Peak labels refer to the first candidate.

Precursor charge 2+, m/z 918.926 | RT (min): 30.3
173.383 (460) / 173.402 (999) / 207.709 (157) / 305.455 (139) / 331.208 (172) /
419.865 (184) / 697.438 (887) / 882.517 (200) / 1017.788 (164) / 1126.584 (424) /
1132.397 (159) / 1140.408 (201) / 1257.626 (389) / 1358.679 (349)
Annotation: 331.208 y3 +GVR; 697.438 y7; 882.517 y9 +GQ; 1126.584 y11 +ED; 1257.626 y12 +M; 1358.679 y13 +T; 1140.408 b10
Peptide: EGEYTMEDGQPVVAGVR
Match probability: 0.90
Other possibilities: none
Calculated mass: 1835.8360 Da
Matched intensity: 54%
Bonds covered: 6 of 16
Species: Ferrimicrobium acidiphilum
Measured neutral mass: 1835.837 Da

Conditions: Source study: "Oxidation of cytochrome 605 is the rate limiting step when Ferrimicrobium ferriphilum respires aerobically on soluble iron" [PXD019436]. The sample is from Ferrimicrobium acidiphilum DSM 19497. Proteins were digested with trypsin. Instrument: Orbitrap Fusion (fragmentation by HCD).